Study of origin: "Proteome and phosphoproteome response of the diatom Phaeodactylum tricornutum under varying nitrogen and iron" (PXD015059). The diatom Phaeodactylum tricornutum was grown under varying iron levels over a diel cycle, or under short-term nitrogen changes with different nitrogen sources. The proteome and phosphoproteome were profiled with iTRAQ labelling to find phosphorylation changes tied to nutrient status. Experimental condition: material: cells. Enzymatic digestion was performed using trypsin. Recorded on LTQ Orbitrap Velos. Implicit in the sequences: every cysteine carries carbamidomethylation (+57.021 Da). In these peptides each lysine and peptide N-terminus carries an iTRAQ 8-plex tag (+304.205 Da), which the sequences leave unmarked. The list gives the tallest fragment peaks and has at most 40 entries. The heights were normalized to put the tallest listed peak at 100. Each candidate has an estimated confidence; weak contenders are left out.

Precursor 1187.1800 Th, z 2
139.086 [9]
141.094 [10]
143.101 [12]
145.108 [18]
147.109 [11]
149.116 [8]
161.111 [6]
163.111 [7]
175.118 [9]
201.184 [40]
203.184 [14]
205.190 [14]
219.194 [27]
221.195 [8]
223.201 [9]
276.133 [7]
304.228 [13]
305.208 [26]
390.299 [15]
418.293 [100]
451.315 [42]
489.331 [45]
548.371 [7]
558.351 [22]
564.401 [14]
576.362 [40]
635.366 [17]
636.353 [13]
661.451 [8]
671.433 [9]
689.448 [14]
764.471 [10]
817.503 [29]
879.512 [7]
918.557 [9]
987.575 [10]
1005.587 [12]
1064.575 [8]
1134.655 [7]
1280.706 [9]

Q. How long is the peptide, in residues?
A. A total of 16 residues.

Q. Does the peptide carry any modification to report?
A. No, nothing to report.

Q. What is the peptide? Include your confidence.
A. LASLQTSFQTLDEALK
Posterior probability: 0.99

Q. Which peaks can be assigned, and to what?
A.
b1	418.29
b2	489.33
y1	451.32
b3	576.36
b5	817.50
cleaved tag	305.21
b3-H2O	558.35
a1	390.30
y2	564.40
b4	689.45
b7	1005.59
y4	764.47
b7-H2O	987.58
b6	918.56
b4-H2O	671.43
b9	1280.71
a4	661.45
y5	879.51
internal FQ	276.13
b8-H2O	1134.66
a3	548.37

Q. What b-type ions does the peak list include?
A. b1, b2, b3, b4, b5, b6, b7 and b9.